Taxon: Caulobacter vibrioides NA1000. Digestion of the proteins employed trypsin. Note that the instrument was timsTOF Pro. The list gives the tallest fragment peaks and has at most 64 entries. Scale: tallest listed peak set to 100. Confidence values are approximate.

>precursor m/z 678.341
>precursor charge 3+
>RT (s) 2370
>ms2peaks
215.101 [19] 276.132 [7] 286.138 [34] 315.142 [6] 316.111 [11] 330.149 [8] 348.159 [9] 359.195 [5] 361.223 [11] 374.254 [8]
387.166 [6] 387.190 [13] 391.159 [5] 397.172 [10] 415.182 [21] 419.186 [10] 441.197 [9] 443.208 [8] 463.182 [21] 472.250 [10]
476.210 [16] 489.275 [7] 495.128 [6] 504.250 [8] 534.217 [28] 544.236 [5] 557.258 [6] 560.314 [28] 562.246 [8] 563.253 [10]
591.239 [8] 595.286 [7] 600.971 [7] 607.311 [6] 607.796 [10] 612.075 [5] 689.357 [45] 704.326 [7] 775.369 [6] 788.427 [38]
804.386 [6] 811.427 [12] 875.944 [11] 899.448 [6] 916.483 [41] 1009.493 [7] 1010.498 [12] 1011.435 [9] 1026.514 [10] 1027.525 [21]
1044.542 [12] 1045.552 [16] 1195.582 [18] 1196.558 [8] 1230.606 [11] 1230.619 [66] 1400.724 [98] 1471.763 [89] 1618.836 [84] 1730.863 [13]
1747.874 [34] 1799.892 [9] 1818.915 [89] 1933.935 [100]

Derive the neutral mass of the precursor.
2032.001 Da, calculated as (m/z − 1.00728) × 3.

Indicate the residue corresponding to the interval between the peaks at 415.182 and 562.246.
The gap is 147.064, which matches phenylalanine (F), residue mass 147.068.

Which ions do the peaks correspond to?
215.101 [b2], 276.132 [internal FAG], 286.138 [b3], 315.142 [internal WQ], 316.111 [internal DAE], 374.254 [y3], 387.190 [a4], 397.172 [b4-H2O], 415.182 [b4], 463.182 [internal DAEF], 472.250 [y4-NH3], 489.275 [y4], 544.236 [b5-H2O], 560.314 [y5], 562.246 [b5], 689.357 [y6], 788.427 [y7], 899.448 [y8-NH3], 916.483 [y8], 1044.542 [y9], 1230.619 [y10], 1400.724 [y12], 1471.763 [y13], 1618.836 [y14], 1747.874 [y15], 1818.915 [y16], 1933.935 [y17]

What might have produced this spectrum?
- VDAEFAGIWQQVEADKAR | 99%

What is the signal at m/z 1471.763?
m/z: 1471.763 | Ion: y13 | Description: the last 13 residues (AGIWQQVEADKAR), charge 1+